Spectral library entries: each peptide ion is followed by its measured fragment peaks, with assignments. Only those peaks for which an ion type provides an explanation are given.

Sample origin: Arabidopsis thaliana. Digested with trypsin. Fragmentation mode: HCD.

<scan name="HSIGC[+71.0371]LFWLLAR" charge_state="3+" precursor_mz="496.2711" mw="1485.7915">
<MZ>829.407 811.397 805.471 682.337 664.328 658.402 654.340 569.250 551.242 541.256 472.324 413.252 395.202 359.240 342.214 338.182 334.154 321.192 320.171 306.160 300.171 285.132 272.175 246.156 229.129 227.176 225.098 207.088 199.181 185.129 175.119 159.092 158.092 120.081 110.072</MZ>
<rel>8 2 15 16 8 60 9 29 6 3 67 3 13 42 8 3 9 8 2 3 12 2 14 17 13 6 23 3 6 3 42 66 13 100 30</rel>
<ion>"b7" "b7-18" "y6" "b6" "b6-18" "y5" "a6" "b5" "b5-18" "a5" "y4" "int. WLL" "b4" "y3" "y3-17" "b3" "int. FW" "y5-17^2+" "b3-18" "int. FW-28" "int. WL" "b5^2+" "int. WL-28" "y2" "y2-17" "int. LL" "b2" "b2-18" "int. LL-28" "int. LA" "y1" "imm W" "y1-17" "imm F" "imm H"</ion>
</scan>
P(correct): 90%